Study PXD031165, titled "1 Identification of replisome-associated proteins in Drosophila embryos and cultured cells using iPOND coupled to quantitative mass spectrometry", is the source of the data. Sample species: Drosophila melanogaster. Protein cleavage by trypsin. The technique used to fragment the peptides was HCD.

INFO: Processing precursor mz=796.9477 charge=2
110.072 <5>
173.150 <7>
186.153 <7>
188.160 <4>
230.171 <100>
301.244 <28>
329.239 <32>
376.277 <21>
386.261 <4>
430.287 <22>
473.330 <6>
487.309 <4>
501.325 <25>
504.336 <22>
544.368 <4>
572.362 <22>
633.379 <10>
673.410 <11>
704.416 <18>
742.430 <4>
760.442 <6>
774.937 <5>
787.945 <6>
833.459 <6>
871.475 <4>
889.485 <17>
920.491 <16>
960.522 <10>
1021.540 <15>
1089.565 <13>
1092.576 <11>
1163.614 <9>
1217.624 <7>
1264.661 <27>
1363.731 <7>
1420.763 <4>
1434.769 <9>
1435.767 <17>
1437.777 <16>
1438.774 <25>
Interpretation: [+229.1629]-VTAATSEAEQK[+229.1629]
Match confidence: 99%
Other possibilities: n/a
Mods: a TMT 6/10/11-plex tag on the N-terminus and a TMT 6/10/11-plex tag on K11
Precursor error: -0.9 ppm
Intensity explained: 81%
Bond coverage: 10 of 10
Protein: GMP synthase (glutamine-hydrolyzing) (bur, Q8WSN4)
Residues: 475-485
Organism: Drosophila melanogaster
Precursor neutral mass: 1591.881 Da
Peak assignments: 230.17 intact tag | 301.24 a1 | 329.24 b1 | 376.28 y1 | 430.29 b2 | 473.33 a3 | 487.31 y2-NH3 | 501.33 b3 | 504.34 y2 | 544.37 a4 | 572.36 b4 | 633.38 y3 | 673.41 b5 | 704.42 y4 | 742.43 b6-H2O | 760.44 b6 | 787.95 precursor-H2O^2 | 833.46 y5 | 871.48 b7-H2O | 889.49 b7 | 920.49 y6 | 960.52 b8 | 1021.54 y7 | 1089.57 b9 | 1092.58 y8 | 1163.61 y9 | 1217.62 b10 | 1264.66 y10